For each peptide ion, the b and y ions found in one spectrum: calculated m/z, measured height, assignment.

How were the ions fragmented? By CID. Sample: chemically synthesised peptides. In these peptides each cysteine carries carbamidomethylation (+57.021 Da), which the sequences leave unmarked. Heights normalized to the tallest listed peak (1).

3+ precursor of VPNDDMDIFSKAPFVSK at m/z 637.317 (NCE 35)
857.411; 1.00 [y15++]
905.938; 0.55 [y16++]
562.329; 0.40 [y10++]
787.293; 0.25 [b7]
800.390; 0.25 [y14++]
648.372; 0.20 [y6]
577.334; 0.15 [y5]
742.876; 0.15 [y13++]
505.787; 0.10 [y9++]
619.843; 0.10 [y11++]
631.790; 0.10 [b11++]
863.499; 0.10 [y8]
900.377; 0.10 [b8]
685.363; 0.05 [y12++]
776.466; 0.05 [y7]

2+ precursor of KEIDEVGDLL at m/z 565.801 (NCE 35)
500.253; 1.00 [b9++]
886.415; 0.80 [b8]
486.256; 0.75 [b4]
714.367; 0.68 [b6]
999.499; 0.58 [b9]
245.186; 0.33 [y2]
417.234; 0.26 [y4]
516.303; 0.26 [y5]
615.298; 0.24 [b5]
443.711; 0.23 [b8++]
371.229; 0.16 [b3]
760.372; 0.12 [y7]
771.388; 0.09 [b7]
645.345; 0.05 [y6]
357.687; 0.03 [b6++]
873.456; 0.03 [y8]
258.145; 0.02 [b2]
360.213; 0.02 [y3]
386.198; 0.02 [b7++]
308.153; 0.01 [b5++]

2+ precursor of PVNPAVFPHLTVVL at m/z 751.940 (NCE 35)
578.330; 1.00 [b6]
636.859; 1.00 [b12++]
686.393; 0.99 [b13++]
925.551; 0.95 [y8]
1192.709; 0.69 [y11]
587.324; 0.49 [b11++]
778.482; 0.46 [y7]
311.171; 0.37 [b3]
725.398; 0.37 [b7]
1306.752; 0.23 [y12]
653.880; 0.22 [y12++]
681.429; 0.16 [y6]
1024.619; 0.16 [y9]
1272.710; 0.13 [b12]
480.259; 0.12 [b9++]
959.510; 0.12 [b9]
1072.594; 0.12 [b10]
479.261; 0.11 [b5]
536.801; 0.11 [b10++]
548.332; 0.07 [y10++]
703.414; 0.07 [y13++]
544.370; 0.06 [y5]
596.858; 0.06 [y11++]
512.813; 0.05 [y9++]
1095.656; 0.05 [y10]
1173.641; 0.05 [b11]
408.224; 0.04 [b4]
822.451; 0.04 [b8]
231.170; 0.02 [y2]
330.239; 0.02 [y3]
431.286; 0.02 [y4]
463.279; 0.02 [y8++]

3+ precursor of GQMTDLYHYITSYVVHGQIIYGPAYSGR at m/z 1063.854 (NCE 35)
983.495; 1.00 [y9]
984.502; 0.79 [y18++]
1281.659; 0.69 [y12]
707.347; 0.67 [y7]
870.410; 0.66 [y8]
1191.105; 0.57 [y21++]
1272.637; 0.57 [y22++]
709.862; 0.48 [y13++]
1122.576; 0.47 [y20++]
1160.575; 0.46 [b20++]
1047.491; 0.42 [b18++]
954.951; 0.39 [b16++]
1242.107; 0.37 [b21++]
1104.033; 0.35 [b19++]
1041.044; 0.34 [y19++]
1096.579; 0.33 [y10]
946.409; 0.31 [b8]
1224.637; 0.30 [y11]
1418.718; 0.30 [y13]
650.326; 0.24 [y6]
1222.556; 0.20 [b10]
759.397; 0.15 [y14++]
1771.836; 0.15 [b15]
1109.472; 0.14 [b9]
1502.737; 0.14 [y26++]
933.979; 0.12 [y17++]
1517.786; 0.12 [y14]
886.422; 0.11 [b15++]
809.350; 0.10 [b7]
1437.216; 0.08 [y25++]
836.887; 0.07 [b14++]
890.462; 0.06 [y16++]
1323.604; 0.06 [b11]
1672.768; 0.06 [b14]
435.709; 0.04 [y8++]
646.286; 0.04 [b6]
1354.662; 0.04 [b24++]
1410.636; 0.04 [b12]
482.236; 0.03 [y4]
612.822; 0.03 [y11++]
787.353; 0.03 [b13++]
1319.144; 0.03 [b23++]
317.128; 0.02 [b3]
533.202; 0.02 [b5]
662.306; 0.02 [b11++]
1436.194; 0.02 [b25++]
1573.699; 0.02 [b13]
1616.854; 0.02 [y15]
319.172; 0.01 [y3]
492.251; 0.01 [y9++]
705.822; 0.01 [b12++]
1270.618; 0.01 [b22++]
1479.710; 0.01 [b26++]
1866.950; 0.01 [y17]

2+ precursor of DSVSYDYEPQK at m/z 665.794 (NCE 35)
1029.452; 1.00 [y8]
779.357; 0.66 [y6]
942.420; 0.59 [y7]
372.224; 0.56 [y3]
959.363; 0.37 [b8]
501.267; 0.31 [y4]
564.764; 0.30 [y9++]
389.167; 0.17 [b4]
830.320; 0.17 [b7]
1184.474; 0.13 [b10]
552.230; 0.10 [b5]
302.135; 0.08 [b3]
1128.521; 0.06 [y9]
515.230; 0.03 [y8++]
608.280; 0.03 [y10++]
203.066; 0.02 [b2]
390.182; 0.02 [y6++]
275.171; 0.01 [y2]
1056.416; 0.01 [b9]

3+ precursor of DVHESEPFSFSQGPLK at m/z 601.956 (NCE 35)
629.362; 1.00 [y6]
829.378; 0.99 [b15++]
514.720; 0.89 [b9++]
863.462; 0.81 [y8]
471.204; 0.79 [b8++]
697.279; 0.79 [b6]
695.799; 0.76 [b12++]
776.430; 0.68 [y7]
414.271; 0.67 [y4]
588.254; 0.60 [b10++]
724.310; 0.58 [b13++]
432.235; 0.50 [y8++]
941.400; 0.47 [b8]
542.330; 0.46 [y5]
554.295; 0.44 [y10++]
388.719; 0.43 [y7++]
397.669; 0.38 [b7++]
631.770; 0.33 [b11++]
505.769; 0.28 [y9++]
357.250; 0.25 [y3]
794.332; 0.16 [b7]
1028.432; 0.15 [b9]
795.383; 0.13 [y14++]
1010.531; 0.12 [y9]
772.836; 0.08 [b14++]
260.197; 0.07 [y2]
568.236; 0.07 [b5]
481.204; 0.06 [b4]
315.184; 0.05 [y6++]
352.162; 0.04 [b3]
726.854; 0.04 [y13++]
618.817; 0.03 [y11++]
1175.500; 0.03 [b10]
349.143; 0.02 [b6++]
662.333; 0.02 [y12++]
844.918; 0.02 [y15++]
215.103; 0.01 [b2]
271.668; 0.01 [y5++]
284.622; 0.01 [b5++]

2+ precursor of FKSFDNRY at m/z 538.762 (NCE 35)
801.353; 1.00 [y6]
452.225; 0.58 [y3]
625.298; 0.35 [b5]
276.171; 0.31 [b2]
714.321; 0.17 [y5]
448.225; 0.15 [b7++]
510.271; 0.14 [b4]
357.664; 0.12 [y5++]
465.227; 0.10 [y7++]
182.081; 0.07 [y1]
567.252; 0.06 [y4]
363.203; 0.05 [b3]
895.442; 0.04 [b7]
338.182; 0.02 [y2]

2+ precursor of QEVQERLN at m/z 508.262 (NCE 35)
531.289; 1.00 [y4]
402.246; 0.79 [y3]
659.347; 0.60 [y5]
379.711; 0.43 [y6++]
758.416; 0.37 [y6]
442.235; 0.36 [b7++]
485.235; 0.34 [b4]
330.177; 0.32 [y5++]
258.108; 0.24 [b2]
357.177; 0.23 [b3]
385.693; 0.18 [b6++]
246.145; 0.13 [y2]
444.233; 0.11 [y7++]
883.463; 0.08 [b7]
770.379; 0.06 [b6]
614.278; 0.04 [b5]
887.458; 0.03 [y7]

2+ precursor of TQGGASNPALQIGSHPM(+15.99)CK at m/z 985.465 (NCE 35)
1354.661; 1.00 [y12]
945.428; 0.85 [y8]
832.344; 0.82 [y7]
870.911; 0.79 [y17++]
551.232; 0.64 [y4]
1419.698; 0.64 [b15]
1073.487; 0.30 [y9]
1138.585; 0.27 [b12]
897.442; 0.24 [b10]
1186.571; 0.24 [y10]
775.323; 0.15 [y6]
842.401; 0.15 [y16++]
1468.703; 0.15 [y13]
616.269; 0.12 [b7]
688.291; 0.12 [y5]
778.371; 0.12 [y14++]
912.412; 0.12 [b18++]
1025.501; 0.12 [b11]
677.834; 0.09 [y12++]
784.358; 0.09 [b9]
813.890; 0.09 [y15++]
1555.736; 0.09 [y14]
307.143; 0.06 [y2]
454.179; 0.06 [y3]
734.855; 0.06 [y13++]
1195.607; 0.06 [b13]
1257.608; 0.06 [y11]
1282.639; 0.06 [b14]
415.194; 0.03 [b5]
537.247; 0.03 [y9++]
710.352; 0.03 [b15++]
713.321; 0.03 [b8]
934.941; 0.03 [y18++]
1740.816; 0.03 [y17]

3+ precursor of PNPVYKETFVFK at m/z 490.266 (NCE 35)
629.348; 1.00 [y10++]
212.103; 0.15 [b2]
686.369; 0.12 [y11++]
770.408; 0.06 [y6]
531.287; 0.05 [y8++]
294.181; 0.04 [y2]
641.366; 0.04 [y5]
571.287; 0.03 [b5]
393.250; 0.02 [y3]
408.224; 0.02 [b4]
449.755; 0.02 [y7++]
540.318; 0.02 [y4]
580.821; 0.02 [y9++]
1061.567; 0.02 [y8]
414.716; 0.01 [b7++]
699.382; 0.01 [b6]

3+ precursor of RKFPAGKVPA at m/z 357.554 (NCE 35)
320.195; 1.00 [y7++]
442.777; 0.81 [b8++]
187.108; 0.42 [y2]
432.272; 0.33 [b3]
300.684; 0.32 [b5++]
471.293; 0.30 [y5]
286.176; 0.29 [y3]
285.203; 0.24 [b2]
393.729; 0.21 [y8++]
265.166; 0.19 [b4++]
393.243; 0.17 [b7++]
542.330; 0.17 [y6]
216.640; 0.10 [b3++]
207.639; 0.09 [y4++]
329.195; 0.08 [b6++]
414.271; 0.08 [y4]
639.382; 0.06 [y7]
457.777; 0.03 [y9++]
600.362; 0.03 [b5]
491.303; 0.02 [b9++]
529.325; 0.02 [b4]
236.150; 0.01 [y5++]
657.383; 0.01 [b6]

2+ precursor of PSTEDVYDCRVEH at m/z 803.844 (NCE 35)
700.320; 1.00 [y5]
978.410; 0.79 [y7]
1451.611; 0.69 [b12]
907.368; 0.53 [b8]
1077.478; 0.51 [y8]
711.801; 0.41 [y11++]
530.209; 0.33 [b5]
726.309; 0.30 [b12++]
815.346; 0.29 [y6]
1192.505; 0.26 [y9]
1322.568; 0.24 [b11]
755.317; 0.21 [y12++]
629.278; 0.14 [b6]
415.182; 0.10 [b4]
661.278; 0.09 [y10++]
1223.500; 0.09 [b10]
540.289; 0.08 [y4]
285.119; 0.06 [y2]
792.341; 0.06 [b7]
1321.548; 0.06 [y10]
539.243; 0.05 [y8++]
612.253; 0.05 [b10++]
384.188; 0.04 [y3]
596.756; 0.03 [y9++]
1422.595; 0.03 [y11]
286.140; 0.02 [b3]
489.709; 0.02 [y7++]
1067.399; 0.02 [b9]
1509.627; 0.02 [y12]
408.177; 0.01 [y6++]